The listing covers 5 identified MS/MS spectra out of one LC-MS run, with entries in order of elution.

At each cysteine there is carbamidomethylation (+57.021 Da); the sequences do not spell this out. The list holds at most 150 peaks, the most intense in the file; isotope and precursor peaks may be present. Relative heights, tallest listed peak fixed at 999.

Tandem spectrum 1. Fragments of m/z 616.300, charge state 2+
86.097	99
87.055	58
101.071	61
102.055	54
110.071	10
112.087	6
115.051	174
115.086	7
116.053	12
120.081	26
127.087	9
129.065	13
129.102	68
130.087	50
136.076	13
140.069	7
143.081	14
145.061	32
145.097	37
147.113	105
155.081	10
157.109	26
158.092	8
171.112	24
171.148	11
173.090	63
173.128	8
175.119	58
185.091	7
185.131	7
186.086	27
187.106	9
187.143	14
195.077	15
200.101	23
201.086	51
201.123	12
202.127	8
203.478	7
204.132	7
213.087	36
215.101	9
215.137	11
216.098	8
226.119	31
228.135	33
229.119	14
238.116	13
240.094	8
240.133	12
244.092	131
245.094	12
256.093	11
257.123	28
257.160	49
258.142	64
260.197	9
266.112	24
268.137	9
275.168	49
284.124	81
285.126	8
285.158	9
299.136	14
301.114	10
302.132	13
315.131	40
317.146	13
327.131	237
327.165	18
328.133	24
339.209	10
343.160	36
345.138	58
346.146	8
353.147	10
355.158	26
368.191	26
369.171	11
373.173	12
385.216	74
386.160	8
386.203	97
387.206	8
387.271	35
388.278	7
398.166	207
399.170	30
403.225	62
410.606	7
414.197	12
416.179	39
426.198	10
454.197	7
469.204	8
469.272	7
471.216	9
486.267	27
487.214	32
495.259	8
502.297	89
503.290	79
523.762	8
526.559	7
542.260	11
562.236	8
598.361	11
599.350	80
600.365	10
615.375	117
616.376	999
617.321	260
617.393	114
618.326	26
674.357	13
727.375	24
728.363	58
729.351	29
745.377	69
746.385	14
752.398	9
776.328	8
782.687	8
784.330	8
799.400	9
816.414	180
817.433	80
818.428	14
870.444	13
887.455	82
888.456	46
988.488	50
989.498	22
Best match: (carb)-AETAAQDVQQK, 90%
Order not fixed by the main ion series: Q6-D7
Peak assignments: y_1 147.113, y_2 275.168, y_3 403.225, y_4 502.297, y_6 745.377, y_7 816.414, y_8 887.455, y_9 988.488, b_1 115.051, b_2 244.092, b_3 345.138, b_4 416.179, b_5 487.214, y_1-18 129.102, y_1-17 130.087, y_2-18 257.160, y_2-17 258.142, y_3-18 385.216, y_3-17 386.203, y_6-18 727.375, y_6-17 728.363, y_7-17 799.400, y_8-17 870.444, b_3-18 327.131, b_4-18 398.166, b_5-18 469.204, a_1 87.055, a_2 216.098, a_3 317.146, int. AA-28 115.086, int. AA 143.081, int. TA-28 145.097, int. TA-18 155.081, int. TA 173.090, int. DV-28 187.106, int. AQ 200.101, int. DV 215.101, int. VQ 228.135, int. QQ 257.123, int. ETA-18 284.124, int. ETA 302.132, int. AQD 315.131, int. QDV 343.160, int. ETAA 373.173, int. AQDV 414.197, int. QDVQ 471.216, Imm-Q 101.071, Imm-E 102.055, b_1 13C 116.053, b_2 13C 245.094, int. ETA-18 13C 285.126, b_3-18 13C 328.133, y_3-17 13C 387.206, b_4-18 13C 399.170, y_6 13C 746.385, y_8 13C 888.456, y_9 13C 989.498

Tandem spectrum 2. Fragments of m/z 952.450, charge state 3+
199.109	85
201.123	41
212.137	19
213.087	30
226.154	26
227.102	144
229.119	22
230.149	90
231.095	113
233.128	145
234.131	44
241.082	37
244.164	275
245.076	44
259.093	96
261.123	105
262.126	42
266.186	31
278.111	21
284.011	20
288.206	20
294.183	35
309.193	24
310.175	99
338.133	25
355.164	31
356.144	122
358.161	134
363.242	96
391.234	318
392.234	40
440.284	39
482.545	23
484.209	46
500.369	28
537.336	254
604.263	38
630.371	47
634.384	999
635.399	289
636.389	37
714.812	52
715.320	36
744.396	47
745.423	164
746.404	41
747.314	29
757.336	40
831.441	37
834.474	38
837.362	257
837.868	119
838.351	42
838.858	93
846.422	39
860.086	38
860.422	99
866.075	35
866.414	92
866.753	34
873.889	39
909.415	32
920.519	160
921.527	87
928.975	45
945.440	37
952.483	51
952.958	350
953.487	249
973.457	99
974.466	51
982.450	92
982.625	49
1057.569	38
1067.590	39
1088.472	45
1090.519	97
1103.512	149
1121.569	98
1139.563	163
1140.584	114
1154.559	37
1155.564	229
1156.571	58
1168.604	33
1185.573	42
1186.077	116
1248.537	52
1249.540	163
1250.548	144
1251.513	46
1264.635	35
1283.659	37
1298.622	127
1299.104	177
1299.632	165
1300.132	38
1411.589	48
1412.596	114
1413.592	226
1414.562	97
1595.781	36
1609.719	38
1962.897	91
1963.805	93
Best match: EEPEEQEQLRESSDTFSAQPPPVPK with an M+1 precursor, 90%
Order not fixed by the main ion series: E5-S13, D14-T15, S17-Q19, P22-V23, P24-K25
Peak assignments: y_2 244.164, y_4 440.284, y_5 537.336, y_6 634.384, y_9 920.519, y_10 1067.590, y_12 1283.659, y_21^2 1185.573, y_23^2 1298.622, b_2 259.093, b_3 356.144, y_2-18 226.154, y_7-17 745.423, b_2-18 241.082, b_3-18 338.133, a_2 231.095, int. PPPV 391.234, int. PPPV 13C 392.234, y_9 13C 921.527, y_21^2 13C 1186.077

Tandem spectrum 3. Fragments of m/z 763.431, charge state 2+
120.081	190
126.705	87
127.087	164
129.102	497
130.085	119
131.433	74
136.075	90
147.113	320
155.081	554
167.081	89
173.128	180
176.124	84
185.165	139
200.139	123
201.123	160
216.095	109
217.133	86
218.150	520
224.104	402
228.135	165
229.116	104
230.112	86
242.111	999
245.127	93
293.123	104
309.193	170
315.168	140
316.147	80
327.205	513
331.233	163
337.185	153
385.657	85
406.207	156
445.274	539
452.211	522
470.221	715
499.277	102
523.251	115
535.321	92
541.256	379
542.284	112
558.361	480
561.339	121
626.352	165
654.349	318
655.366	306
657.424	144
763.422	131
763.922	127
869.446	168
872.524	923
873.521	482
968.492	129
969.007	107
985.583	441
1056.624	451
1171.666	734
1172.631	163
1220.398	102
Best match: PGSIDAISQVINIAK, 99%
Order not fixed by the main ion series: P1-G2, S8-Q9
Peak assignments: y_1 147.113, y_2 218.150, y_3 331.233, y_4 445.274, y_5 558.361, y_6 657.424, y_8 872.524, y_9 985.583, y_10 1056.624, y_11 1171.666, b_2 155.081, b_3 242.111, b_5 470.221, b_6 541.256, b_7 654.349, b_9 869.446, b_10 968.492, y_1-18 129.102, y_1-17 130.085, y_2-18 200.139, y_2-17 201.123, b_3-18 224.104, b_4-18 337.185, b_5-18 452.211, b_6-18 523.251, a_2 127.087, a_7 626.352, int. SQ 216.095, int. QV 228.135, int. ID 229.116, int. SQV 315.168, int. SID 316.147, int. VIN 327.205, y_8 13C 873.521

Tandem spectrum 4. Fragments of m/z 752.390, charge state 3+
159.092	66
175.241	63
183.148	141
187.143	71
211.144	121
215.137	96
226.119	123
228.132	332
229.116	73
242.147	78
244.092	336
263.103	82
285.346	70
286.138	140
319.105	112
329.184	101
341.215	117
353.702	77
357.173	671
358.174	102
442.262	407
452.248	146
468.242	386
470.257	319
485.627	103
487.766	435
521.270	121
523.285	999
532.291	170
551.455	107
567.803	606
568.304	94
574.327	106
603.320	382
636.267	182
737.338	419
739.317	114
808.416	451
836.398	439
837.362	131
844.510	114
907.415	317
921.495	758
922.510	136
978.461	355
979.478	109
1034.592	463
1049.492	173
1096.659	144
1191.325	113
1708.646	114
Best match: LPPVSSPAAATAAAAAAVTSEMNR with an M+1 precursor, 90%
Order not fixed by the main ion series: L1-P2, P3-A14, S20-R24
Peak assignments: y_5 636.267, y_6 737.338, y_7 836.398, y_8 907.415, y_9 978.461, y_10 1049.492, b_2 211.144, a_2 183.148

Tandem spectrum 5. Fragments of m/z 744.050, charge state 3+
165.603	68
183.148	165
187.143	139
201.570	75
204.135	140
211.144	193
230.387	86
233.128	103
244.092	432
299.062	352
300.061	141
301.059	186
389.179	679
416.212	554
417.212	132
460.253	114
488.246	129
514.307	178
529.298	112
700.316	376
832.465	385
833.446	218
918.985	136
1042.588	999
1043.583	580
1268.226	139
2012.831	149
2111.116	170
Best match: DQLEDVPYQVPLFGVLPDGK with an M+1 precursor, 85%
Order not fixed by the main ion series: D1-Q2, L3-V6, P7-V10, P11-L12, F13-V15, P17-D18, G19-K20
Peak assignments: y_2 204.135, y_4 416.212, y_5 529.298, y_8 832.465, y_10 1042.588, b_2 244.092, b_6 700.316, int. PL-28 183.148, int. PL 211.144, int. PYQ 389.179, int. VPYQ 488.246, y_4 13C 417.212, y_10 13C 1043.583

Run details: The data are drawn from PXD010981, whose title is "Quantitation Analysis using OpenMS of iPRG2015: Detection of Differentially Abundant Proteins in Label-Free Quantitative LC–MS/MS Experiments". Origin (species): Saccharomyces cerevisiae. Yeast tryptic digest (200 ng) spiked with six protein digests; reduced, iodoacetamide-alkylated, trypsin digested; 110 min C18 nanoLC gradient on Easy-nLC 1000; Q Exactive DDA top-10 HCD, profile mode. Experimental condition: strain: S288c (ATCC 204508); material: tryptic digest of whole cells with spiked-in protein digests; spike-in mixture: sample 1. Cleaved with trypsin. Acquired on Q Exactive with HCD.